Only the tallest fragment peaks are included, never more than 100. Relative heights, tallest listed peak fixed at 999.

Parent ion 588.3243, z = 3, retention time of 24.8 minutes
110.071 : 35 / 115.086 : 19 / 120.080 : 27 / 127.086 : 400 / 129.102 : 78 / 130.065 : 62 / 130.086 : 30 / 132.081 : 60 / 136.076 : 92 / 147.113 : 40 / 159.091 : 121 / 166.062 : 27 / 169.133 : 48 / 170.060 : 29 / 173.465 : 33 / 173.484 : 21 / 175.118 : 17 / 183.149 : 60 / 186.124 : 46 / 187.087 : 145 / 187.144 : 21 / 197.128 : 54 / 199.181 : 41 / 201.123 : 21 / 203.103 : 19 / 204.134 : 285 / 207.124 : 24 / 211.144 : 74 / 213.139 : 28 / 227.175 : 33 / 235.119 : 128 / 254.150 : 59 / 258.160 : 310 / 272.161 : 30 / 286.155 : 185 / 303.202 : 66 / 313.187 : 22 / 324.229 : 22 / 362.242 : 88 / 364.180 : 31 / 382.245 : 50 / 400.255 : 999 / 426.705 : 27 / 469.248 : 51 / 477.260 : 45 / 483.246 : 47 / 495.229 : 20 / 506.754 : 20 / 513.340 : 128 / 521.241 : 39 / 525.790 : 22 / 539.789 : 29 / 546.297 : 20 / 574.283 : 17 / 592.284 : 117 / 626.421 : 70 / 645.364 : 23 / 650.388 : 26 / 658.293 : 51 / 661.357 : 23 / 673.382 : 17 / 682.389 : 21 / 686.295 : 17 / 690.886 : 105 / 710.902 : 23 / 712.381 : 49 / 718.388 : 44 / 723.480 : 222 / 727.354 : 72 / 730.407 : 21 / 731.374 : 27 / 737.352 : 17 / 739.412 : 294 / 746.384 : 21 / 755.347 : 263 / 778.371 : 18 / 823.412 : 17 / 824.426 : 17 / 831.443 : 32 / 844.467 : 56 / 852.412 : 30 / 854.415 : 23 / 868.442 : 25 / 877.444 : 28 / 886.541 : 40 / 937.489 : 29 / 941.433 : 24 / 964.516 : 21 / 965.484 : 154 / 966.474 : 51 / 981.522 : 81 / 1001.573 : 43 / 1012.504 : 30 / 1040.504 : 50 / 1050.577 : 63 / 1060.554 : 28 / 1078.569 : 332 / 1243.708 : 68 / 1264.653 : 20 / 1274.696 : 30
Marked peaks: 147.113 y_1 +K; 204.134 y_2 +G; 303.202 y_3 +V; 400.255 y_4 +P; 513.340 y_5 +I; 626.421 y_6 +L; 723.480 y_7 +P; 362.242 y_7++; 886.541 y_8 +Y; 1001.573 y_9 +D; 1243.708 y_10 +K(+114.04); 690.886 y_11++ +H; 739.412 y_12++ +P; 286.155 b_2 +VW; 1040.504 b_7; 129.102 y_1-H2O; 130.086 y_1-NH3; 186.124 y_2-H2O; 382.245 y_4-H2O; 730.407 y_12-H2O++; 258.160 a_2; 1012.504 a_7; 169.133 int(PV-CO); 183.149 int(PL-CO); 197.128 int(PV); 199.181 int(LI-CO); 207.124 int(PH-CO); 211.144 int(PL); 227.175 int(LI); 235.119 int(PH); 254.150 int(PVG); 324.229 int(PLI); 477.260 int(PHK(+114.04)); 495.229 int(HK(+114.04)D); 592.284 int(PHK(+114.04)D); 658.293 int(HK(+114.04)DY); 755.347 int(PHK(+114.04)DY); 110.071 imm(H); 136.076 imm(Y); 159.091 imm(W)
Possible peptides:
1. VWPHK(+114.04)DYPLIPVGK | secure
Mods: a diglycine remnant of ubiquitin on K5
Molecular formula: C85H127N21O20
Calculated monoisotopic mass: 1761.9566 Da
Error: -3.1 ppm
Matched intensity: 62%
Cleavages seen: 12 of 13
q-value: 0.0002
Protein match: Catalase (Cat, P24270)
Residues: 302-315
Organism: Mus musculus

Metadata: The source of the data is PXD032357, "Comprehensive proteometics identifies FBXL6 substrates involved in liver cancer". The biological source of the sample is Mus musculus. The sample: material: liver tissue; health: hepatocellular carcinoma. Protein digestion was performed with trypsin. Measured on Orbitrap Fusion (HCD).